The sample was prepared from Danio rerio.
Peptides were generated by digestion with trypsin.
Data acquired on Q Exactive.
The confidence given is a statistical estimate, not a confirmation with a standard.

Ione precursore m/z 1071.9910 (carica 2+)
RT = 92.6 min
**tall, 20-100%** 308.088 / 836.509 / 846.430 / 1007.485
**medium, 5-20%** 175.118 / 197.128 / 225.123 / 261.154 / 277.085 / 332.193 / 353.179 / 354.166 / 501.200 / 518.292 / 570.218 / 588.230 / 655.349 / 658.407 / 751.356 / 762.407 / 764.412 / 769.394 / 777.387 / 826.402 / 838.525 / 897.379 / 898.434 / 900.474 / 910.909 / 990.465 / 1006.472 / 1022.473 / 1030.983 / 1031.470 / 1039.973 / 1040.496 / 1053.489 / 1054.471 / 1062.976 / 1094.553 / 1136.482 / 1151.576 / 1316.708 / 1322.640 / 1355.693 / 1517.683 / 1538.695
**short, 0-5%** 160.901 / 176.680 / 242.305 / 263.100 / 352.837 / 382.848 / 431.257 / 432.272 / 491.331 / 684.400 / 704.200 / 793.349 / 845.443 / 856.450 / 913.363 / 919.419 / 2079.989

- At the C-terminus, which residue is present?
  K = lysine.

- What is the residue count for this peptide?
  Peptide length = 20 residues.

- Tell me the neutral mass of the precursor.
  The expression (m/z − 1.00728) × 2 evaluates to 2141.967 Da.

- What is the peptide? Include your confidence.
  QLEM(+15.99)SSEGNGPVENHSVANK
Probability: 99%

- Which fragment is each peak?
  225.12 = b2-17, 261.15 = y2, 332.19 = y3, 353.18 = b3-18, 354.17 = b3-17, 431.26 = y4, 501.20 = b4-17, 518.29 = y5, 588.23 = b5-17, 655.35 = y6, 769.39 = y7, 897.38 = b17-18^2, 898.43 = y8, 1062.98 = p-18^2, 1094.55 = y10, 1151.58 = y11, 1322.64 = y13

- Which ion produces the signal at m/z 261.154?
  At m/z 261.154 the ion is y2, which denotes the last 2 residues (NK), charge 1+.